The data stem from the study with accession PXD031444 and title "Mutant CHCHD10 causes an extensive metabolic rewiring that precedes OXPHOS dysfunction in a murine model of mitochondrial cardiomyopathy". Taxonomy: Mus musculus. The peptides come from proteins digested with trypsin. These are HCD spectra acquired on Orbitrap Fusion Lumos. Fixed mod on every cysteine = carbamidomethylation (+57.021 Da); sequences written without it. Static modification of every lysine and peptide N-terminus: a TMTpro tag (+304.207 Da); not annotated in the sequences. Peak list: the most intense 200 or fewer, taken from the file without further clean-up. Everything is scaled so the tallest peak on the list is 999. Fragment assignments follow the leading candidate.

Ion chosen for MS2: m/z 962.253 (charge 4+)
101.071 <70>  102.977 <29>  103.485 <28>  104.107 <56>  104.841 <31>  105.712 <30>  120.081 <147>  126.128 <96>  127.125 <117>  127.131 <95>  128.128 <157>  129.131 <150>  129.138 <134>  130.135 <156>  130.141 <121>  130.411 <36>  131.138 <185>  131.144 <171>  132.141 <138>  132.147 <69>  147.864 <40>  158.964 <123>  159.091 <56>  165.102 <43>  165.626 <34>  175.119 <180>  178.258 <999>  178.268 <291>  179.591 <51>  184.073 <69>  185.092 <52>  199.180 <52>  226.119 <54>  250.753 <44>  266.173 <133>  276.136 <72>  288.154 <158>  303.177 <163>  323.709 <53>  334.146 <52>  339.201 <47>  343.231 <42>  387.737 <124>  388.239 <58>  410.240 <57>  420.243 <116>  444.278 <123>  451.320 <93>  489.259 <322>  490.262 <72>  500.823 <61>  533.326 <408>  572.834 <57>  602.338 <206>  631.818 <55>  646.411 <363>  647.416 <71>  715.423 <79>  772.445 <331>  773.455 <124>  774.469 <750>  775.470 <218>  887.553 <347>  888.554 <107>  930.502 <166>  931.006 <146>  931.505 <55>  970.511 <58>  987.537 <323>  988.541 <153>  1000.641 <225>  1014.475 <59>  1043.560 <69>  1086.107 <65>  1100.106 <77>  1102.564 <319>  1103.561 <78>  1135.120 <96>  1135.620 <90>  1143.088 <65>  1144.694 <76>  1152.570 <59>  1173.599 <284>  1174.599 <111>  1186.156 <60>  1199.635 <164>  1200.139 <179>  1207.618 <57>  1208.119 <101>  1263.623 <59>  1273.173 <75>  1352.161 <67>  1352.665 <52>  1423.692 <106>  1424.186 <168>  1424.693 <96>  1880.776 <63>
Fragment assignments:
101.07 → immonium Q
120.08 → immonium F
126.13 → reporter
127.13 → reporter
127.13 → reporter
128.13 → reporter
129.13 → reporter
129.14 → reporter
130.14 → reporter
130.14 → reporter
131.14 → reporter
131.14 → reporter
132.14 → reporter
132.15 → reporter
159.09 → immonium W
175.12 → y1
226.12 → int PQ
276.14 → int FQ
303.18 → y2
339.20 → int PQL
410.24 → int PQLA
420.24 → b1
489.26 → y3
490.26 → y3 isotope
533.33 → b2
602.34 → y4
646.41 → b3
647.42 → b3 isotope
715.42 → y5
772.45 → y6
773.46 → y6 isotope
774.47 → b4
775.47 → b4 isotope
887.55 → b5
888.55 → b5 isotope
930.50 → b14 2+
931.01 → b14 2+ isotope
931.51 → b14 2+ 2nd isotope
970.51 → y8-NH3
987.54 → y8
988.54 → y8 isotope
1000.64 → b6
1102.56 → y9
1103.56 → y9 isotope
1135.12 → b18 2+
1135.62 → b18 2+ isotope
1143.09 → y20 2+
1144.69 → b8
1173.60 → y10
1174.60 → y10 isotope
1199.64 → b19 2+
1200.14 → b19 2+ isotope
1207.62 → y21 2+
1208.12 → y21 2+ isotope
1273.17 → b20 2+
1423.69 → y25 2+
1424.19 → y25 2+ isotope
1424.69 → y25 2+ 2nd isotope
Match: DLLQLLGSCQEAARPQLAEFQADSQGLLWQR
Match confidence: 0.99
Also possible: none found
Molecular formula: C162[13C]7H270N46[15N]2O52S; Monoisotopic mass: 3844.9855 Da; Explained intensity: 71%; Protein's organism: Mus musculus; Observed mass: 3844.983 Da; Order taken from the database: G7-S8, C9-Q10, A12-R14, P15-A18, S24-Q25